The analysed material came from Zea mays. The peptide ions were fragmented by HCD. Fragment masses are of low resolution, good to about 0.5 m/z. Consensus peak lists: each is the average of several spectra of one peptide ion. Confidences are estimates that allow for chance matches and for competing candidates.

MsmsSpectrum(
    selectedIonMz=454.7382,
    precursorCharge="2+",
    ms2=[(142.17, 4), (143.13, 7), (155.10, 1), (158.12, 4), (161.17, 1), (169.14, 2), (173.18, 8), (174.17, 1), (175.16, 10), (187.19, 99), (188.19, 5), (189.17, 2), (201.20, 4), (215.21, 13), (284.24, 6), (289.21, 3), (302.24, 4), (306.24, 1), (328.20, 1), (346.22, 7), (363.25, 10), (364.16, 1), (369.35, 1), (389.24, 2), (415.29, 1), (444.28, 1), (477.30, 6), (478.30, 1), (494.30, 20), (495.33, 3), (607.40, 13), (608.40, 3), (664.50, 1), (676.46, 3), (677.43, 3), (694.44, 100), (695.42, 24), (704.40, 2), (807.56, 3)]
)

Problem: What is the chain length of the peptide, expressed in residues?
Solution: 8 residues long.

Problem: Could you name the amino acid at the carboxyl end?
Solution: R, arginine.

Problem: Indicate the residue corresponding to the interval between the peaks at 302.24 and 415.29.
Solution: Here the gap is 113.05, a match for leucine or isoleucine (L/I) with its residue mass of 113.08.

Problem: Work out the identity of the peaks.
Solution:
m/z 175.16: y(1) +R
m/z 306.24: y(2) +M
m/z 363.25: y(3) +G
m/z 494.30: y(4) +M
m/z 607.40: y(5) +L
m/z 694.44: y(6) +S
m/z 807.56: y(7) +L
m/z 215.21: b(2) +TL
m/z 302.24: b(3) +S
m/z 415.29: b(4) +L
m/z 158.12: y(1)-NH3
m/z 289.21: y(2)-NH3
m/z 346.22: y(3)-NH3
m/z 477.30: y(4)-NH3
m/z 676.46: y(6)-H2O
m/z 677.43: y(6)-NH3
m/z 284.24: b(3)-H2O
m/z 187.19: a(2)
m/z 364.16: y(3) isotope
m/z 478.30: y(4)-NH3 isotope
m/z 495.33: y(4) isotope
m/z 608.40: y(5) isotope
m/z 695.42: y(6) isotope

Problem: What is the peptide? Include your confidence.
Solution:
1) TLSLMGMR [99%]

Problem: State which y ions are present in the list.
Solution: y1, y2, y3, y4, y5, y6 and y7.